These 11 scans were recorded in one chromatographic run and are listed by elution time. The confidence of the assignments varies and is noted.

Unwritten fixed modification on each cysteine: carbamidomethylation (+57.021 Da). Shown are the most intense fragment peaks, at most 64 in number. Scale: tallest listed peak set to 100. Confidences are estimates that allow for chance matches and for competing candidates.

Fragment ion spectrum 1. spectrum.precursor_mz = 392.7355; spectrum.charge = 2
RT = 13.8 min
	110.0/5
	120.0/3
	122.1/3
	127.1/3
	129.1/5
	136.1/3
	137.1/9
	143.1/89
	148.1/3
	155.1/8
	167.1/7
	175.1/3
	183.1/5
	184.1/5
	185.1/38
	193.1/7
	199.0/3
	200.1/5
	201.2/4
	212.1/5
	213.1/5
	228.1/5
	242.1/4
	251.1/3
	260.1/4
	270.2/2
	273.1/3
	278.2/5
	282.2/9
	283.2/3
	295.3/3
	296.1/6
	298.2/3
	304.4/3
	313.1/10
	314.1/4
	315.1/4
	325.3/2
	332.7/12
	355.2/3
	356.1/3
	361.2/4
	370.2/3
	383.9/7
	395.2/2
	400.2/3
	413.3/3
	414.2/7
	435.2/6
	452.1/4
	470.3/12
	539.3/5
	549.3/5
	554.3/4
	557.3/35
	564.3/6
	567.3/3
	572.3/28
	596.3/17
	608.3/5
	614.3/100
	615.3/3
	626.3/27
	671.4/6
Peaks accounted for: 155.1: y1 +K[+8.0142], 212.1: y2 +G, 313.1: y3 +T, 414.2: y4 +T, 572.3: y6 +SA, 671.4: y7 +V, 213.1: b2 +LV, 137.1: y1-H2O, 296.1: y3-NH3, 554.3: y6-H2O, 282.2: b3-H2O, 185.1: a2
Ranked matches:
* LVSATTGK[+8.0142], firm
Bond coverage: 6 of 7; Order not shown by the fragments: S3-A4

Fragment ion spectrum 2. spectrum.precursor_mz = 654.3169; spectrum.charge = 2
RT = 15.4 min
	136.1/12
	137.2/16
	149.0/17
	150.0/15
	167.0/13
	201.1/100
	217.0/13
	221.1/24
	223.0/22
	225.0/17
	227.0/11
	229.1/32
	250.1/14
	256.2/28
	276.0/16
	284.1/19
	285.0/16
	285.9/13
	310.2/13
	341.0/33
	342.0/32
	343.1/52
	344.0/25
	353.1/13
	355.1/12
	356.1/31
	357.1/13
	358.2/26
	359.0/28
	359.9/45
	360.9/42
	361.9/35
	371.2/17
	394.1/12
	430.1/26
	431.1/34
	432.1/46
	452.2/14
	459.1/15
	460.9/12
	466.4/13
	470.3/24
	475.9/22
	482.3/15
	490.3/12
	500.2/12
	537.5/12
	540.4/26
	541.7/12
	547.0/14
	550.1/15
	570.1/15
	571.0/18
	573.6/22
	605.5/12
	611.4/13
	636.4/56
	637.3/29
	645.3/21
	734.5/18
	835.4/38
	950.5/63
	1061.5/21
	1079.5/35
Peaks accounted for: 284.1: y2 +EK[+8.0142], 605.5: y5 +ANK[+8.0142], 734.5: y6 +E, 835.4: y7 +T, 950.5: y8 +D, 475.9: y8²⁺, 1079.5: y9 +E, 540.4: y9²⁺, 229.1: b2 +DL, 358.2: b3 +E, 137.2: y1-H2O, 201.1: a2, 645.3: precursor-H2O²⁺
Ranked matches:
* DLEDTEANK[+8.0142]EK[+8.0142], firm
Bond coverage: 6 of 10; Order not shown by the fragments: D1-L2, A7-K9, E10-K11

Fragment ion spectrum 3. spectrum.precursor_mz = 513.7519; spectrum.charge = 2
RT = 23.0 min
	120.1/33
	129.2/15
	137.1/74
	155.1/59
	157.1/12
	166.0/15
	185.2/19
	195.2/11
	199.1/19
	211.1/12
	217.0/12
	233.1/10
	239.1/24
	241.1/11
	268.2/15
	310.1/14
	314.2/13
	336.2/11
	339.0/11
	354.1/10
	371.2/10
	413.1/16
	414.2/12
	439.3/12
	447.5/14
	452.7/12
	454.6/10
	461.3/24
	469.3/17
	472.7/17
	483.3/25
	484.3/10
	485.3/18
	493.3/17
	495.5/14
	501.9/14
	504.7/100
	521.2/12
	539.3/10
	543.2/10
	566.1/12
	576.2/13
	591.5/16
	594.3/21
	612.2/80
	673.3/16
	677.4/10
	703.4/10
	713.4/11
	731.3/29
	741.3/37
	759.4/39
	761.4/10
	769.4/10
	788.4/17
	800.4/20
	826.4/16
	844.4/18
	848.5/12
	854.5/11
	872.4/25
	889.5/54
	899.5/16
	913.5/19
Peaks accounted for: 155.1: y1 +K[+8.0142], 268.2: y2 +L, 673.3: y5 +EEF, 788.4: y6 +D, 889.5: y7 +T, 239.1: b2 +HT, 354.1: b3 +D, 612.2: b5 +EE, 759.4: b6 +F, 872.4: b7 +L, 137.1: y1-H2O, 336.2: b3-H2O, 741.3: b6-H2O, 211.1: a2, 504.7: precursor-H2O²⁺, 120.1: immonium F
Ranked matches:
* HTDEEFLK[+8.0142], firm
Bond coverage: 6 of 7; Order not shown by the fragments: none

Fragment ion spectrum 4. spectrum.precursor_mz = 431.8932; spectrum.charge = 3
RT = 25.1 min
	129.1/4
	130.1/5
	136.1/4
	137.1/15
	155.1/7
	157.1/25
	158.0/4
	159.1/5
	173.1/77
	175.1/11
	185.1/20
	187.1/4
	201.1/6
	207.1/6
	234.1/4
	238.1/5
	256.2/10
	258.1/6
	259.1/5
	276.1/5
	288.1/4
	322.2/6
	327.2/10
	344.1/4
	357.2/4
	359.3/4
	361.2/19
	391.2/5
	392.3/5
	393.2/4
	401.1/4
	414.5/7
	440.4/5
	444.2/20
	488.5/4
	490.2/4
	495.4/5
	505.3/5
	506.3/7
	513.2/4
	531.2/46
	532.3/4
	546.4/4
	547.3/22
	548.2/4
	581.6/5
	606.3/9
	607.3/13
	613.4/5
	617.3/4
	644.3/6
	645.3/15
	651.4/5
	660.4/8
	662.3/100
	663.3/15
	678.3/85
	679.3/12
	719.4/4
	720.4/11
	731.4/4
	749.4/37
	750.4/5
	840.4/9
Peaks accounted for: 155.1: y1 +K[+8.0142], 256.2: y2 +T, 327.2: y3 +A, 440.4: y4 +I, 840.4: y8, 546.4: y10²⁺ +DK[+8.0142], 137.1: y1-H2O, 185.1: b2-H2O, 175.1: a2
Ranked matches:
* MADK[+8.0142]DGDLIATK[+8.0142], fair

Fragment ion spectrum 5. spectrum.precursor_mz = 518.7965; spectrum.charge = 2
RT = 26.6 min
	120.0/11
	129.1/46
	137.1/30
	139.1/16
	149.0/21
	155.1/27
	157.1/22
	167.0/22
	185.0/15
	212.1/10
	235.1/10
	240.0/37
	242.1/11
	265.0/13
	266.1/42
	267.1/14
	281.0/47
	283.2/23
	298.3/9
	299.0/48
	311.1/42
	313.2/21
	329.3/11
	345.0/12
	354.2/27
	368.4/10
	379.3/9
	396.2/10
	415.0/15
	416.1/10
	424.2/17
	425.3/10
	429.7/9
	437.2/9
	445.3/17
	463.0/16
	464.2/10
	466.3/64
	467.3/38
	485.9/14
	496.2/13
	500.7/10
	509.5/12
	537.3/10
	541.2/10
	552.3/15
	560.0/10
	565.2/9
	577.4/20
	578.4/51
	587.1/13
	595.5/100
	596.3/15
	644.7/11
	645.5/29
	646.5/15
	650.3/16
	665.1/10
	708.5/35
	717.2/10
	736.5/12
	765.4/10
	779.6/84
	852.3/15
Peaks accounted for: 155.1: y1 +K[+8.0142], 283.2: y2 +Q, 354.2: y3 +A, 467.3: y4 +L, 595.5: y5 +Q, 298.3: y5²⁺, 708.5: y6 +L, 779.6: y7 +A, 329.3: b3 +EQA, 137.1: y1-H2O, 266.1: y2-NH3, 578.4: y5-NH3, 240.0: b2-H2O, 311.1: b3-H2O, 424.2: b4-H2O, 552.3: b5-H2O
Ranked matches:
* EQALQLAQK[+8.0142], firm
Bond coverage: 7 of 8; Order not shown by the fragments: E1-Q2

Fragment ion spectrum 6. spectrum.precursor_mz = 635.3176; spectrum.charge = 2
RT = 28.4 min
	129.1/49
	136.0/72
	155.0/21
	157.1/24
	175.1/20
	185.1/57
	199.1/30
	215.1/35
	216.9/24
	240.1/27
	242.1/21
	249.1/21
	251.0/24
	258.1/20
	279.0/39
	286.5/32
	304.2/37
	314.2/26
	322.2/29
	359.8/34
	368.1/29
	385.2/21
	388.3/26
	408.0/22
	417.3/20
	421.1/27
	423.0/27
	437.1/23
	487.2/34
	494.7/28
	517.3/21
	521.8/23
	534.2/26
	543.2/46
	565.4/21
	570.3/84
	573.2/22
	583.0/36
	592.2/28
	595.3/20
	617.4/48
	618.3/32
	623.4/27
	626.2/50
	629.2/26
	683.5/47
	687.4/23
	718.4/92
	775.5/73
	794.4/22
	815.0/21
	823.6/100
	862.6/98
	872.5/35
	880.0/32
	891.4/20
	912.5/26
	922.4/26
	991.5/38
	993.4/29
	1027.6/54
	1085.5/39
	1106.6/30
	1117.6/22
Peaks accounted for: 185.1: y1 +R[+10.0083], 314.2: y2 +E, 385.2: y3 +A, 570.3: y5 +GQ, 683.5: y6 +L, 1027.6: y9 +SEQ, 1085.5: b10, 794.4: y7-NH3, 215.1: a2, 626.2: precursor-H2O²⁺
Ranked matches:
* ELSEQLGQAER[+10.0083], firm
Bond coverage: 6 of 10; Order not shown by the fragments: E1-L2, S3-Q5, G7-Q8

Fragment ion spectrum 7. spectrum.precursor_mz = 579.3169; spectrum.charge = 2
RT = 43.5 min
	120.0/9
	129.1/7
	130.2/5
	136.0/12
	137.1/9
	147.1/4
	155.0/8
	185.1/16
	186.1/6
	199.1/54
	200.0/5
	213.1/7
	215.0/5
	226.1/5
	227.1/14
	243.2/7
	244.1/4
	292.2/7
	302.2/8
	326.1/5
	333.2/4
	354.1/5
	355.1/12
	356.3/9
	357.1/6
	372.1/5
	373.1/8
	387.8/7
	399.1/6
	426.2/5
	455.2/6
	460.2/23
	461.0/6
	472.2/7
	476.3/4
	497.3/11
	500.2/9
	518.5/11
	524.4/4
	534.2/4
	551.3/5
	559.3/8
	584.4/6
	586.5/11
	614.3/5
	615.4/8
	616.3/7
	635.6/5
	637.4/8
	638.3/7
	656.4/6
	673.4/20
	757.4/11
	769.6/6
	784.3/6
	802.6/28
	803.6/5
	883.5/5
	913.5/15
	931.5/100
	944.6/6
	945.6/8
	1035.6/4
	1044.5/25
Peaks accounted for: 155.0: y1 +K[+8.0142], 302.2: y2 +F, 373.1: y3 +A, 460.2: y4 +S, 559.3: y5 +V, 673.4: y6 +N, 802.6: y7 +E, 931.5: y8 +E, 1044.5: y9 +L, 227.1: b2 +LL, 356.3: b3 +E, 656.4: y6-NH3, 784.3: y7-H2O, 913.5: y8-H2O, 199.1: a2, 757.4: a7, 120.0: immonium F, 461.0: y4 isotope, 803.6: y7 isotope
Ranked matches:
* LLEENVSAFK[+8.0142], firm
Bond coverage: 9 of 9; Order not shown by the fragments: none

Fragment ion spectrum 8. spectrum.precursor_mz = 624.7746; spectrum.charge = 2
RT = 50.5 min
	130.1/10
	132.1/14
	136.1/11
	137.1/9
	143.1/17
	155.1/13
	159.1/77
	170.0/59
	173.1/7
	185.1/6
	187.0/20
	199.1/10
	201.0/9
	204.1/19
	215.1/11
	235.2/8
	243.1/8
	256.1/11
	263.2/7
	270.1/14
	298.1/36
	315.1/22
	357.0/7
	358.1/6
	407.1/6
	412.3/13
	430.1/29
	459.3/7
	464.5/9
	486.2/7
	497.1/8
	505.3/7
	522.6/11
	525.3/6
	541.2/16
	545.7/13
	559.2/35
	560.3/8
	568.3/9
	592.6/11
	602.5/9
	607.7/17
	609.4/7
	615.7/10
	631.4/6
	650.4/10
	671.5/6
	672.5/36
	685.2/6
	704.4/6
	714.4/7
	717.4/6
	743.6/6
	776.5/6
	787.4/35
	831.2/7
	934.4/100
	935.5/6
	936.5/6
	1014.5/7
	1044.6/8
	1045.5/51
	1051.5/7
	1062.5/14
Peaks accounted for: 155.1: y1 +K[+8.0142], 270.1: y2 +D, 430.1: y3 +C, 559.2: y4 +E, 672.5: y5 +I, 787.4: y6 +D, 934.4: y7 +F, 1062.5: y8 +Q, 315.1: b2 +WQ, 541.2: y4-H2O, 298.1: b2-NH3, 615.7: precursor-H2O²⁺, 560.3: y4 isotope, 935.5: y7 isotope
Ranked matches:
* WQFDIECDK[+8.0142], firm
Bond coverage: 8 of 8; Order not shown by the fragments: none

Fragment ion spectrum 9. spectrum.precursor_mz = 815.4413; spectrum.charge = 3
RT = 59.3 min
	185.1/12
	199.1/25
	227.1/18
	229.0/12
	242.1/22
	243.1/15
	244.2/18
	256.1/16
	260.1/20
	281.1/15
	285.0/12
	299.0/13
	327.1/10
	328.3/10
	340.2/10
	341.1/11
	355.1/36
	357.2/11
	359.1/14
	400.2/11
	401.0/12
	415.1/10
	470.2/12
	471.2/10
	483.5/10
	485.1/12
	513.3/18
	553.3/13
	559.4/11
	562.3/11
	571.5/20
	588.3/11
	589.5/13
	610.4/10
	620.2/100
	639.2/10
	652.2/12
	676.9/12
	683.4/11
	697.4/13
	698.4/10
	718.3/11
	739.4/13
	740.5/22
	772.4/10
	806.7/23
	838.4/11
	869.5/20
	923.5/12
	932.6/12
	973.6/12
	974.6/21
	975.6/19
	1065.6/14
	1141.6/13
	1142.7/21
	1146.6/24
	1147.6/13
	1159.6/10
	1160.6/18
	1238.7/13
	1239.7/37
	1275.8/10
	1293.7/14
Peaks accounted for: 256.1: y2 +TK[+8.0142], 740.5: y7, 869.5: y8 +E, 1065.6: y10 +PV, 1293.7: y13 +GNG, 328.3: b3 +IIT, 513.3: b6 +GGA, 610.4: b7 +P, 739.4: b8 +E, 923.5: b10 +LA, 199.1: a2
Ranked matches:
* IITGGAPELAVEGNGPVESNAVLTK[+8.0142], firm
Bond coverage: 10 of 24; Order not shown by the fragments: I1-T3, G4-A6, L9-A10, V11-E12, G13-G15, P16-V17, S19-L23, T24-K25

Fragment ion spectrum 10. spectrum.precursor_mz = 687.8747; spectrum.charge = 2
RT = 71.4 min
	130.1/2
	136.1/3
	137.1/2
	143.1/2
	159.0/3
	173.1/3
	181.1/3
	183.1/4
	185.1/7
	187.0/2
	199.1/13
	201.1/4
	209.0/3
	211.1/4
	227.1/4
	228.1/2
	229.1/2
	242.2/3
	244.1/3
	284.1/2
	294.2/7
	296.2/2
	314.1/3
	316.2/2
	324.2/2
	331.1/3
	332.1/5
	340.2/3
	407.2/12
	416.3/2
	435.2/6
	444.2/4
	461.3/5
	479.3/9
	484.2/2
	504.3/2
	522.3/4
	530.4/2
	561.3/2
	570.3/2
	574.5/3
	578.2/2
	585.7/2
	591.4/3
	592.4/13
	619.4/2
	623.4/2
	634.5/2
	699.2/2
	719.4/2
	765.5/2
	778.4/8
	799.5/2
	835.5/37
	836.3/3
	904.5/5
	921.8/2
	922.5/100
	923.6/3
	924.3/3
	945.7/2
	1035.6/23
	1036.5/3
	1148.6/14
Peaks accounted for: 185.1: y1 +R[+10.0083], 332.1: y2 +F, 479.3: y3 +F, 592.4: y4 +L, 778.4: y5 +W, 835.5: y6 +G, 922.5: y7 +S, 1035.6: y8 +I, 1148.6: y9 +L, 227.1: b2 +EP, 340.2: b3 +L, 314.1: y2-H2O, 461.3: y3-H2O, 904.5: y7-H2O, 209.0: b2-H2O, 435.2: b4-H2O, 522.3: b5-H2O, 765.5: b7-H2O, 199.1: a2, 159.0: immonium W, 836.3: y6 isotope, 923.6: y7 isotope, 1036.5: y8 isotope
Ranked matches:
* EPLISGWLFFR[+10.0083], firm
Bond coverage: 9 of 10; Order not shown by the fragments: E1-P2

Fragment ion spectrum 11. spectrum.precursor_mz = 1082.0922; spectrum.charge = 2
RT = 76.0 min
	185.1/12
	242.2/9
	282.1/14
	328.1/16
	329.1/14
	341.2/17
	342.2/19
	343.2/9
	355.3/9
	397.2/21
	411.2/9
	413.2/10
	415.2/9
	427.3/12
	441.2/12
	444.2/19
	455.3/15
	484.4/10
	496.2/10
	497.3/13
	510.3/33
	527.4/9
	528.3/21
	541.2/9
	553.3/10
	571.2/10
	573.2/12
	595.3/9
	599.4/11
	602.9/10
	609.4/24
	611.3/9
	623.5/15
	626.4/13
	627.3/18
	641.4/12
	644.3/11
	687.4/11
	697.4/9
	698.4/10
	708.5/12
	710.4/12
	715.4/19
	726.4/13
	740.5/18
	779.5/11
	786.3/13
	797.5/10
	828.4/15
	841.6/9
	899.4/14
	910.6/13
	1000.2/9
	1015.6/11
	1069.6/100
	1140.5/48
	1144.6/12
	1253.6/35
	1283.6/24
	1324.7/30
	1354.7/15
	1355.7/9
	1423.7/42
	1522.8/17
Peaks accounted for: 242.2: y2 +SK[+8.0142], 355.3: y3 +I, 497.3: y5 +AA, 626.4: y6 +E, 1069.6: y10, 1140.5: y11 +A, 1253.6: y12 +L, 627.3: y12²⁺, 1324.7: y13 +A, 1423.7: y14 +V, 1522.8: y15 +V, 413.2: b4, 528.3: b5 +D, 641.4: b6 +L, 740.5: b7 +V, 910.6: b9 +VA, 282.1: b3-H2O, 510.3: b5-H2O
Ranked matches:
* LSVLDLVVALAPCADEAAISK[+8.0142], firm
Bond coverage: 12 of 20; Order not shown by the fragments: L1-L4, P12-D15, S20-K21

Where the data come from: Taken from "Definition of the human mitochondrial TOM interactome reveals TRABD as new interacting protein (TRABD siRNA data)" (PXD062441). Organism: Homo sapiens. Recorded for this sample: strain: HEK293 Flp-In T-REx; material: whole cell lysate; medium: SILAC DMEM high glucose with 10% dialyzed FBS; time: 72 h after siRNA transfection; silac mix: TRABD siRNA versus non-targeting siRNA. Digestion enzyme: trypsin. Note that the data were acquired on Orbitrap Ascend with HCD fragmentation. Fragments were measured at unit resolution, so match them within 0.5 m/z.